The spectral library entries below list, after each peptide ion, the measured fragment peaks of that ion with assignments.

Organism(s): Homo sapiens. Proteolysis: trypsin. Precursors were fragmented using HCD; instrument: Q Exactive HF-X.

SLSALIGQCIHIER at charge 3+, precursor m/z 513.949
110.071,10 immonium H
120.081,22
129.102,11
130.087,4
131.082,6 internal SA-CO
136.076,6
140.633,2
143.117,3 internal IG-CO
147.113,6
156.441,2
156.551,4
157.134,3 internal AL-CO
159.076,8 internal SA
159.091,4
164.426,2
171.113,3 internal IG
173.128,100 a2
175.119,9 y1
175.532,3
175.561,3
175.902,3
185.128,3 internal AL
185.165,3
186.087,3 internal GQ
198.225,3
199.181,10
201.123,25 b2
204.133,3
227.140,3
254.148,3 internal LSA-H2O
258.809,2
259.278,2
259.379,2
270.143,4 b3-H2O
272.159,19 internal LSA
275.171,2
288.156,4 b3
289.094,4 internal GQC
300.276,3
300.726,3
300.855,3
304.161,5 y2
313.186,2
328.113,2
332.193,3
341.182,5 b4-H2O
352.232,2
352.401,3
353.145,3
364.182,4
364.227,3
385.246,3 internal LSAL
391.232,4
401.176,9
417.245,3 y3
419.003,2
440.724,3 y7-H2O++
447.235,4
448.814,3
448.876,5
478.241,15 y8++
507.056,3
508.338,2
508.627,2
534.783,12 y9++
550.292,4
554.300,10 y4
577.309,3
591.323,3 y10++
626.325,3
626.524,2
632.340,2
667.395,3 y5
670.353,4 y12++
687.356,3
770.390,9 y6
792.907,3
898.450,4 y7
913.518,3
938.450,2 y8-NH3
955.478,27 y8
957.470,4
1034.938,3
1037.272,3
1038.713,2
1068.553,8 y9
1409.135,3
1412.163,3
ID confidence: 0.99